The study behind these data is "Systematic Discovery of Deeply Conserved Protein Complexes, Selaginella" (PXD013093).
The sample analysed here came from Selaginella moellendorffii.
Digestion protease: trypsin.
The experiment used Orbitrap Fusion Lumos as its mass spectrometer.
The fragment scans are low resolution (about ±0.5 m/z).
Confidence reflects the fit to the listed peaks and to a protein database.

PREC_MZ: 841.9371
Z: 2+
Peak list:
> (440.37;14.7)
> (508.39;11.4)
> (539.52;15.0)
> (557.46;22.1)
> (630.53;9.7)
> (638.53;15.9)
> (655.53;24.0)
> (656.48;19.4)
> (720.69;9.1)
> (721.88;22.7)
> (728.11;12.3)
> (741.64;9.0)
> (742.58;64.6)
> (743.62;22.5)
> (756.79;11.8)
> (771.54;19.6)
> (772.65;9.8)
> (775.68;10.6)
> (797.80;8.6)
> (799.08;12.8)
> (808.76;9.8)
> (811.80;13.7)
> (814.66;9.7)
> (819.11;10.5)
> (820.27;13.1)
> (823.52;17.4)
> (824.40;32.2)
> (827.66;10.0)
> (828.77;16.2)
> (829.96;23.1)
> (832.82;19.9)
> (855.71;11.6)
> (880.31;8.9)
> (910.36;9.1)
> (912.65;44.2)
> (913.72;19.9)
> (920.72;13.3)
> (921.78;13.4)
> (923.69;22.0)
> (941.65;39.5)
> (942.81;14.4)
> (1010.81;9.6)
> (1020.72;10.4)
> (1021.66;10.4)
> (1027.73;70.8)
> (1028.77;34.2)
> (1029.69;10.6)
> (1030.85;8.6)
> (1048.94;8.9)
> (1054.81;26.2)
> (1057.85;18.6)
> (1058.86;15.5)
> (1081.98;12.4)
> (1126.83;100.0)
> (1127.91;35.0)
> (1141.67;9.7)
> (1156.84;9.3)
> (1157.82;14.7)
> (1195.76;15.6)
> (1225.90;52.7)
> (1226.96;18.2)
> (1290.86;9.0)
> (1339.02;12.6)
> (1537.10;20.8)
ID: DGATLVVDGISFDFVK
Chance of being right: 99%
Not ruled out: nothing close
Modified residues: none
Calculated mass: 1681.8563 Da
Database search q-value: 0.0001
Peaks accounted for:
b5-H2O: 440.37
y4: 508.39
b6-H2O: 539.52
b6: 557.46
b7-H2O or y5-NH3: 638.53
y5: 655.53
y13++: 720.69
y6: 742.58
y6 iso1: 743.62
b8: 771.54
b8 iso1: 772.65
y7: 855.71
y8: 912.65
y8 iso1: 913.72
b10-H2O: 923.69
b10: 941.65
b10 iso1: 942.81
y9: 1027.73
y10: 1126.83
y10 iso1: 1127.91
b12-H2O: 1157.82
y11: 1225.90
y11 iso1: 1226.96
b13: 1290.86
y12: 1339.02